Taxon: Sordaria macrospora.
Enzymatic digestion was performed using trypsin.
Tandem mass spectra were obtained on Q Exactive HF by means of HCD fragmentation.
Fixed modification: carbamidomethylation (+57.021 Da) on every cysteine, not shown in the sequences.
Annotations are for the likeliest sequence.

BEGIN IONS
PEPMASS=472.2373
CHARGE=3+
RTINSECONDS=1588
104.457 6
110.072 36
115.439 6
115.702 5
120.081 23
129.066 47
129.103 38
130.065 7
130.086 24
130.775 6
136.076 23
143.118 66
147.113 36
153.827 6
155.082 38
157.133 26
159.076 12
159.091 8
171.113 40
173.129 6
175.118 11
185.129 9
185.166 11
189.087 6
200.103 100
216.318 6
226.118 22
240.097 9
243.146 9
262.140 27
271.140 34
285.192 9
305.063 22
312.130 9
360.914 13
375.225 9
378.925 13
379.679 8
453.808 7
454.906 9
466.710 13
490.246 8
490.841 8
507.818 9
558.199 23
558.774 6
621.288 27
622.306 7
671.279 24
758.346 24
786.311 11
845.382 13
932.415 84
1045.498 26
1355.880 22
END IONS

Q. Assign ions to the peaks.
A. 147.113 -> y(1); 262.140 -> y(2); 375.225 -> y(3); 490.246 -> y(4); 621.288 -> y(5); 758.346 -> y(6); 379.679 -> y(6)(2+); 845.382 -> y(7); 932.415 -> y(8); 466.710 -> y(8)(2+); 1045.498 -> y(9); 558.774 -> y(10)(2+); 171.113 -> b(2); 129.103 -> y(1)-H2O; 130.086 -> y(1)-NH3; 143.118 -> a(2); 129.066 -> internal AG; 157.133 -> internal AI-CO; 185.129 -> internal AI; 200.103 -> internal AGA; 271.140 -> internal AGAA; 312.130 -> internal SSH; 110.072 -> imm H

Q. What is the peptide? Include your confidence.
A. VAGAAISSHMDIDK (firm, 99%)

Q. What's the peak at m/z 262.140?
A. At m/z 262.140 the ion is y(2), which denotes the last 2 residues (DK), charge 1+.

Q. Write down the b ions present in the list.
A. b2.

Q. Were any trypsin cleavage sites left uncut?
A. The peptide contains none.

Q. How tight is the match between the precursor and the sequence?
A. Against the calculated m/z of 472.2380, the error is -1.5 ppm.